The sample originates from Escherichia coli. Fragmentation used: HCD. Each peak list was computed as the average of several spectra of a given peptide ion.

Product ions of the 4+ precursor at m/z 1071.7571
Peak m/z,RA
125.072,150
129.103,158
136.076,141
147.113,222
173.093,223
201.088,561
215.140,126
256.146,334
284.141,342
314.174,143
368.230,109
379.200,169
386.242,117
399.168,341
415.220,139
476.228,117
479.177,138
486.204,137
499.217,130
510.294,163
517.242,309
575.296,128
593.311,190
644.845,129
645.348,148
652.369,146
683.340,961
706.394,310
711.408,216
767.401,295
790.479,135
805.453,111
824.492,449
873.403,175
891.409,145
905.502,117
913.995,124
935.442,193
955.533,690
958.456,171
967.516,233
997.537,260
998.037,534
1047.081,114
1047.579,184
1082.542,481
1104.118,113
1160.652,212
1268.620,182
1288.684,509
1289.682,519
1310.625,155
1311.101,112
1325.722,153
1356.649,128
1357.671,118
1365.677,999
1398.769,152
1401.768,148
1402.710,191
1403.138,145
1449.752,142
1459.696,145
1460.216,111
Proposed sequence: KGVTPDIIMPTGN[+0.9840]EETETGEKFEDN[+0.9840]ALPWDSIDAATYVK
Match confidence: 90%
Also possible: none found
PTMs: deamidation on N13 and deamidation on N25
Molecular formula: C188H287N43O69S
Calculated monoisotopic mass: 4282.9991 Da
Share of listed intensity explained: 41%
Species: Escherichia coli
Order taken from the database: K1-T4, P5-I7, P10-D24, N25-L27, S31-I32, T36-V38
Peak assignments:
| m/z | ion |
|---|---|
| 129.103 | y1-H2O |
| 136.076 | imm(Y) |
| 147.113 | y1 |
| 368.230 | b4-H2O |
| 386.242 | b4 |
| 399.168 | int(PWD) |
| 486.204 | int(PWDS) |
| 510.294 | y4 |
| 652.369 | y6 |
| 683.340 | y12++ |
| 711.408 | b7 |
| 767.401 | y7 |
| 824.492 | b8 |
| 955.533 | b9 |
| 967.516 | y9 |
| 1082.542 | y10 |
| 1268.620 | y11 |
| 1310.625 | b24++ |
| 1365.677 | y12 |